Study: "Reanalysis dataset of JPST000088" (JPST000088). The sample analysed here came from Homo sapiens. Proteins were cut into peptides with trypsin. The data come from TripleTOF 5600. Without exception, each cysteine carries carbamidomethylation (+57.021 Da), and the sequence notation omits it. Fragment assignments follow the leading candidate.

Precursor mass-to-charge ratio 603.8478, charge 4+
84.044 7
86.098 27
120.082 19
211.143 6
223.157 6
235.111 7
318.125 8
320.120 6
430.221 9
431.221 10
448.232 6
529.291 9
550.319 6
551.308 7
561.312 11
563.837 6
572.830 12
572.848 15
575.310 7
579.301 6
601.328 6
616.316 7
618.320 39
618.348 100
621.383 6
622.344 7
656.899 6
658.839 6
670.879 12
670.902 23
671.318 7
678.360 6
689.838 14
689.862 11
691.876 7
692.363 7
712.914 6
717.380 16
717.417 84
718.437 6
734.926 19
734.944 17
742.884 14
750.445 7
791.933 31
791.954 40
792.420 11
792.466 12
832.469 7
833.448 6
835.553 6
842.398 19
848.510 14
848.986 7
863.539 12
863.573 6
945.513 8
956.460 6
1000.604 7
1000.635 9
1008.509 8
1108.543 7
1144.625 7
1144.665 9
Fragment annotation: 448.232 [y3 +LCR], 561.312 [y4 +I], 618.348 [y5 +G], 717.417 [y6 +V], 863.539 [b8], 1000.604 [b9 +H], 1144.665 [b11 +GS], 572.830 [b11 2+], 670.902 [b13 2+ +PV], 734.926 [b14 2+ +Q], 791.954 [b15 2+ +N], 318.125 [y2-NH3], 563.837 [b11-H2O 2+], 835.553 [a8], 211.143 [internal-PL], 84.044 [imm(Q-NH3)], 86.098 [imm(L/I)]
Best candidate: LGNVRPLLHGSPVQNIVGILCR (high)
Modified residues: only the fixed ones
Mass error: +1.5 ppm
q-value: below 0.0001
Protein match: Protein mono-ADP-ribosyltransferase PARP4 (PARP4, Q9UKK3)
Residues: 430-451
Taxon: Homo sapiens
Observed mass: 2411.362 Da
Order not fixed by the main ion series: L1-L8, G10-S11, P12-V13, L20-R22